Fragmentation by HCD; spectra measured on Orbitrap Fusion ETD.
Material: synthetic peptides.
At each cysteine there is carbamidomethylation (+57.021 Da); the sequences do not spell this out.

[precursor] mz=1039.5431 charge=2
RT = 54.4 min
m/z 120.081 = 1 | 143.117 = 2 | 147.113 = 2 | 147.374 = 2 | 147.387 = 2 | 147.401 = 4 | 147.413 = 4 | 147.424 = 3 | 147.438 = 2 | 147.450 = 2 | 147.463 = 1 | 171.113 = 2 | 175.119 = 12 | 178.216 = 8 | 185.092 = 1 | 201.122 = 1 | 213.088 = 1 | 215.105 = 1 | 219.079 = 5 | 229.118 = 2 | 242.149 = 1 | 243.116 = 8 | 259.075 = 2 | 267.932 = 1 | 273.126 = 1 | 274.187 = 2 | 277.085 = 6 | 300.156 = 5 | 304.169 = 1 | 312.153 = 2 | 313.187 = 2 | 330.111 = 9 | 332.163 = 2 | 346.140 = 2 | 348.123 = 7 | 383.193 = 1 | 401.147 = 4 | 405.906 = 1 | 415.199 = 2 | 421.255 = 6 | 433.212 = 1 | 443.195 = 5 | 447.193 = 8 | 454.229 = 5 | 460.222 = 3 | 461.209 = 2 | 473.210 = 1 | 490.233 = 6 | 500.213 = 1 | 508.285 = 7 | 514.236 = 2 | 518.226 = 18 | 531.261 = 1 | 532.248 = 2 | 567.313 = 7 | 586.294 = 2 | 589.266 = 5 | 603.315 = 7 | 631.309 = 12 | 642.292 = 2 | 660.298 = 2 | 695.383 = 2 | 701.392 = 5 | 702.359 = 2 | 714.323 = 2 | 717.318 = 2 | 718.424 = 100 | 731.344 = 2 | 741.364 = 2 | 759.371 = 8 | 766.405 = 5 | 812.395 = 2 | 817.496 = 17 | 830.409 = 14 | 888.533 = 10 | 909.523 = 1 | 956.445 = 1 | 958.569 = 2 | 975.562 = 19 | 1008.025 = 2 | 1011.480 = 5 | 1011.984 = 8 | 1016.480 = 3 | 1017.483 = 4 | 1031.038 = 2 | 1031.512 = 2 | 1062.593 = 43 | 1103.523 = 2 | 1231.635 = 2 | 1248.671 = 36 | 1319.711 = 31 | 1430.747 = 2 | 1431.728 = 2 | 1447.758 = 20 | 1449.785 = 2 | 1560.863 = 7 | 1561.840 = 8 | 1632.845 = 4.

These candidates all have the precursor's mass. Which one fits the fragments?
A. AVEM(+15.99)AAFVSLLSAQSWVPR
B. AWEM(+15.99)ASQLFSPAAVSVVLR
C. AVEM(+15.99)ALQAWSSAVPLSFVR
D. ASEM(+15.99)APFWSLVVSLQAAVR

C: AVEM(+15.99)ALQAWSSAVPLSFVR. Count the b and y ions that match: 7 for A, 1 for B, 22 for C and 2 for D.

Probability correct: 0.99
Ion assignments: 120.081 immonium F, 143.117 a2, 171.113 b2, 175.119 y1, 201.122 internal LS, 219.079 internal M(+15.99)A, 229.118 internal VE, 242.149 internal LQ, 259.075 internal EM(+15.99)-H2O, 274.187 y2, 277.085 internal EM(+15.99), 300.156 b3, 313.187 internal ALQ, 330.111 internal EM(+15.99)A-H2O, 332.163 internal M(+15.99)AL, 348.123 internal EM(+15.99)A, 383.193 b4-CH4SO, 421.255 y3, 447.193 b4, 454.229 b5-CH4SO, 460.222 internal M(+15.99)ALQ, 461.209 internal EM(+15.99)AL, 473.210 internal QAWS, 490.233 a5, 500.213 b5-H2O, 508.285 y4, 518.226 b5, 567.313 b6-CH4SO, 603.315 a6, 631.309 b6, 701.392 y6-NH3, 718.424 y6, 741.364 b7-H2O, 759.371 b7, 766.405 b8-CH4SO, 812.395 b8-H2O, 817.496 y7, 830.409 b8, 888.533 y8, 975.562 y9, 1016.480 b9, 1031.038 precursor-NH3++, 1062.593 y10, 1103.523 b10, 1231.635 y11-NH3, 1248.671 y11, 1319.711 y12, 1430.747 y13-NH3, 1431.728 y13-NH3 isotope, 1447.758 y13, 1560.863 y14, 1561.840 y14 isotope